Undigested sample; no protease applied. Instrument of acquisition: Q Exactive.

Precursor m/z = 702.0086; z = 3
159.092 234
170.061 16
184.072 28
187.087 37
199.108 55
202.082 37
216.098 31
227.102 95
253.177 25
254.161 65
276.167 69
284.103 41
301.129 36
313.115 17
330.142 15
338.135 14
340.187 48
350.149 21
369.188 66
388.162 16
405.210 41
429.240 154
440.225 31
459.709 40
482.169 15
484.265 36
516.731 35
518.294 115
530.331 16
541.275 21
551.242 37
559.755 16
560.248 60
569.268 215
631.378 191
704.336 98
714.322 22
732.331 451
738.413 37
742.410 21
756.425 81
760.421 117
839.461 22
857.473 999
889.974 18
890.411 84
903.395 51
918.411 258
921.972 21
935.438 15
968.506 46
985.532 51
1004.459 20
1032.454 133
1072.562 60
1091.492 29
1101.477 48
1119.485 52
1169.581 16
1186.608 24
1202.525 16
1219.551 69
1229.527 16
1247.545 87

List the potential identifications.
  RPDAEYWNSQPEILERT (prob. 0.99)

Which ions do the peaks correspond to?
276.167 [y2], 405.210 [y3], 518.294 [y4], 631.378 [y5], 760.421 [y6], 857.473 [y7], 429.240 [y7²⁺], 985.532 [y8], 1072.562 [y9], 1186.608 [y10], 254.161 [b2], 369.188 [b3], 440.225 [b4], 569.268 [b5], 732.331 [b6], 918.411 [b7], 459.709 [b7²⁺], 1032.454 [b8], 516.731 [b8²⁺], 1119.485 [b9], 560.248 [b9²⁺], 1247.545 [b10], 742.410 [y6-H2O], 839.461 [y7-H2O], 968.506 [y8-NH3], 484.265 [y8-H2O²⁺], 1169.581 [y10-NH3], 714.322 [b6-H2O], 1101.477 [b9-H2O], 551.242 [b9-H2O²⁺], 1229.527 [b10-H2O], 541.275 [a5], 704.336 [a6], 890.411 [a7], 1004.459 [a8], 1091.492 [a9], 1219.551 [a10], 184.072 [internal-NS-H2O], 199.108 [internal-PE-CO], 202.082 [internal-NS], 216.098 [internal-SQ], 227.102 [internal-PE], 301.129 [internal-WN], 330.142 [internal-NSQ], 340.187 [internal-PEI], 350.149 [internal-YW], 388.162 [internal-WNS], 738.413 [internal-PEILER], 159.092 [imm(W)]

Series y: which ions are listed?
y2, y3, y4, y5, y6, y7, y8, y9 and y10.

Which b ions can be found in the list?
b2, b3, b4, b5, b6, b7, b8, b9 and b10.

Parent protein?
H-2 class II histocompatibility antigen, A-D beta chain (H2-Ab1, P01921, Mus musculus), residues 82 to 98 (other genes whose proteins hold it: 5).